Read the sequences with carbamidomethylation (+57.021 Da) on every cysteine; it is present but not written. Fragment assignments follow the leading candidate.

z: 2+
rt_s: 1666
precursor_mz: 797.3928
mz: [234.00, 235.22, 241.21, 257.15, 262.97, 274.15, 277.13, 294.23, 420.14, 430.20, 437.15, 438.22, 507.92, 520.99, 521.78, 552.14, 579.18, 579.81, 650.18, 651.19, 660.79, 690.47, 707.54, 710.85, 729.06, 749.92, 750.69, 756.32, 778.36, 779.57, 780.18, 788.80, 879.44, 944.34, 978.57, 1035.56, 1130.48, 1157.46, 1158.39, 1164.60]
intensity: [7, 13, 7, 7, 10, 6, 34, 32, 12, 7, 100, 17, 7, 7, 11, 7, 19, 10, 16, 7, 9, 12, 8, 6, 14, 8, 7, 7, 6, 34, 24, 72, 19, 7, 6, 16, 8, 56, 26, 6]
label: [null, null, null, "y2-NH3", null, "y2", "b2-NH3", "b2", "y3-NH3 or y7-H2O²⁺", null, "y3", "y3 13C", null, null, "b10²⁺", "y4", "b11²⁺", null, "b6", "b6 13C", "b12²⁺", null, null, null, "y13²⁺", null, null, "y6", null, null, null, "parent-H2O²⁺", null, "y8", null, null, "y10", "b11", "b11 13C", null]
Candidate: HRGIGESTGFDYVR
Match confidence: very high, 99%
Other candidates: n/a
Calculated mass: 1592.7696 Da; Precursor error: +0.9 ppm; Bonds covered: 8 of 13; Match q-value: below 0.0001; Organism: Bacillus subtilis; Measured neutral mass: 1592.771 Da; Residues whose order the peaks leave open: G3-I4, G5-E6, S7-T8, G9-F10, V13-R14

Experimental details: In terms of species, the sample is from Bacillus subtilis subsp. subtilis NCIB 3610 = ATCC 6051 = DSM 10. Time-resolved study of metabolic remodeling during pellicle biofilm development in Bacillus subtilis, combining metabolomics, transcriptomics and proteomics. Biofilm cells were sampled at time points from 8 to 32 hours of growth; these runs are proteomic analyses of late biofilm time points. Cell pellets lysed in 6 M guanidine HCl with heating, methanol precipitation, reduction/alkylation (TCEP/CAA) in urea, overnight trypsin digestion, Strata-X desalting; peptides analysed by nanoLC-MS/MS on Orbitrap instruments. Recorded for this sample: strain: NCIB 3610; material: pellicle biofilm cells; time: 32 h. Protein cleavage by trypsin. Method used for fragmentation: HCD. Low-resolution MS/MS; allow 0.5 m/z on fragment masses.